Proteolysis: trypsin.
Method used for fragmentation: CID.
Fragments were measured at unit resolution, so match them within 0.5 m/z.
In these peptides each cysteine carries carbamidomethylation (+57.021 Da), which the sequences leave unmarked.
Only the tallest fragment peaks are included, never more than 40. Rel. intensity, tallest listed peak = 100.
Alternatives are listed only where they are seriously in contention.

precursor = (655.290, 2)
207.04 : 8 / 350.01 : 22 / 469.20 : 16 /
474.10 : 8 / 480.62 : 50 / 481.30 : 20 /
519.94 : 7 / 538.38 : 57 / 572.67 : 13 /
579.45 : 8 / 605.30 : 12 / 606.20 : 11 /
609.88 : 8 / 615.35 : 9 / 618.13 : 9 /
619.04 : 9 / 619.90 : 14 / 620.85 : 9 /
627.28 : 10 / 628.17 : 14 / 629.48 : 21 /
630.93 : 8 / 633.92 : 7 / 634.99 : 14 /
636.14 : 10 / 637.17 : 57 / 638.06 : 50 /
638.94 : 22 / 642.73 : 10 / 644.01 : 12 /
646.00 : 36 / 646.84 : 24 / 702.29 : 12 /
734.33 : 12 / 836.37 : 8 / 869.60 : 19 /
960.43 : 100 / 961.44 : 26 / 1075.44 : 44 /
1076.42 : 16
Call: AYDPEEMDALR (prob. 0.99)
Modified residues: none; Formula: C55H84N14O21S; Calculated mass: 1308.5656 Da; Share of listed intensity explained: 50%; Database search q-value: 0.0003; Precursor neutral mass: 1308.565 Da; Stretches of unproven order: P4-E5, D8-R11
Fragment annotation:
a2 207.04
b3 350.01
y4 474.10
y8++ 480.62
y9++ 538.38
y5 605.30
y10++ 619.90
p-H2O++ 646.00
y6 734.33
b7 836.37
y8 960.43
y8 isotope 961.44
y9 1075.44
y9 isotope 1076.42